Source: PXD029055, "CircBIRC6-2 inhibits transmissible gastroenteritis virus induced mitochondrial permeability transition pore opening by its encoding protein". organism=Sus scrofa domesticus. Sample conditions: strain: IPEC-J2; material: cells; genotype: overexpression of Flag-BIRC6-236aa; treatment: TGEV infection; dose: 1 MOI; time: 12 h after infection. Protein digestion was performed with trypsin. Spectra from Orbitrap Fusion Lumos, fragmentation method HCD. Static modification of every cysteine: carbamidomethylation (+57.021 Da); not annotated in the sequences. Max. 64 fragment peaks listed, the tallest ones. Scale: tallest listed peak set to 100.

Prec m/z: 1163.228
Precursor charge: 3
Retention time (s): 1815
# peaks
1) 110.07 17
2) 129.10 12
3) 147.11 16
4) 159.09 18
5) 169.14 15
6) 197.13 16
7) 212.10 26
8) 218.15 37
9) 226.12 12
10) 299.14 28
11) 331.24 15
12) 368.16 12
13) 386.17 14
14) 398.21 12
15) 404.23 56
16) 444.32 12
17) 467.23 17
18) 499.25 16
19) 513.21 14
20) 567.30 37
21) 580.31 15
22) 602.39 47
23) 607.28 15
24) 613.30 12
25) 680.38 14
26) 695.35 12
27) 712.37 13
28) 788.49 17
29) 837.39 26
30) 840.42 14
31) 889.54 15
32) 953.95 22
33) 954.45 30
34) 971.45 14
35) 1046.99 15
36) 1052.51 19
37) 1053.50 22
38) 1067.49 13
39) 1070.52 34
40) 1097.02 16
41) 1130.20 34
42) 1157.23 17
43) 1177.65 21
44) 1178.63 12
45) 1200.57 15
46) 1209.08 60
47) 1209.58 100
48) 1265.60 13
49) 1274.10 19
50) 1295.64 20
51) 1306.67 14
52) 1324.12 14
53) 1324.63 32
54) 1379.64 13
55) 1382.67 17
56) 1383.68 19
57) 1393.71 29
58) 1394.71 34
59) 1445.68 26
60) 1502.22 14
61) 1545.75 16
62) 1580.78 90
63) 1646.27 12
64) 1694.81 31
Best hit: VPNSSLNQTEPQVSSSHN(deam)PTSTEEQQLYWAK (prob. 50%); VPNSSLNQTEPQ(deam)VSSSHNPTSTEEQQLYWAK (prob. 20%)
Identified fragments, assuming the first:
* 1209.58 = y21^2
* 1580.78 = y13
* 404.23 = y3
* 218.15 = y2
* 567.30 = y4
* 1394.71 = b13
* 1070.52 = b10
* 1130.20 = y30^3
* 1324.63 = y23^2
* 1694.81 = y30^2
* 954.45 = b18^2
* 299.14 = internal PNS
* 1445.68 = y25^2
* 212.10 = internal PN
* 1053.50 = b20^2
* 1295.64 = b12
* 1383.68 = y11 iso1
* 1274.10 = y22^2
* 1052.51 = b10-H2O
* 159.09 = immonium W
* 110.07 = immonium H
* 467.23 = b5-H2O
* 1382.67 = y11
* 1157.23 = parent-H2O^3
* 197.13 = b2
* 147.11 = y1
* 1097.02 = b21^2
* 499.25 = internal EQQL
* 1545.75 = y27^2
* 1200.57 = y21-H2O^2
* 169.14 = a2
* 580.31 = b6-H2O
* 386.17 = internal EQQ
* 1502.22 = y26^2
* 840.42 = b8
* 680.38 = y5
* 1265.60 = y22-NH3^2
* 712.37 = b7
* 1379.64 = y24-H2O^2
* 368.16 = internal EQQ-H2O
* 398.21 = b4
* 226.12 = internal PQ
* 695.35 = b7-NH3
* 129.10 = y1-H2O
* 1646.27 = y29^2
* 613.30 = internal PNSSLN